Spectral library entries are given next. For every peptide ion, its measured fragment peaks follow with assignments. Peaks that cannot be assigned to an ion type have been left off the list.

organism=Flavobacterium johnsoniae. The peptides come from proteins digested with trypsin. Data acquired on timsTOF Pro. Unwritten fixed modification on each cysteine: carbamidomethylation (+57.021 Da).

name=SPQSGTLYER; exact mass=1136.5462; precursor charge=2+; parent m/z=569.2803
(295.143 0.07) b3-H2O, (341.186 0.19) y5^2, (359.190 0.08) internal-SGTL
(439.190 0.04) b5-H2O, (467.224 0.05) y3, (558.260 0.09) b6
(580.312 0.06) y4, (663.350 0.05) y5-H2O, (681.346 0.20) y5
(720.367 0.11) y6-H2O, (738.378 0.74) y6, (825.411 1.00) y7
(935.458 0.70) y8-H2O, (936.433 0.03) y8-NH3, (953.463 0.71) y8
(1050.520 0.91) y9
ID confidence: secure

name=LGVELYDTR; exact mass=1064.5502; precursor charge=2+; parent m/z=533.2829
(270.177 0.11) b3, (276.164 0.20) y2, (334.174 0.08) y5^2
(342.202 0.07) internal-VEL, (381.206 0.09) b4-H2O, (391.186 0.21) y3
(399.222 0.22) b4, (554.256 0.19) y4, (650.312 0.13) y5-NH3
(667.343 1.00) y5, (675.374 0.04) b6, (796.380 0.82) y6
(895.452 0.12) y7, (952.475 0.48) y8
ID confidence: secure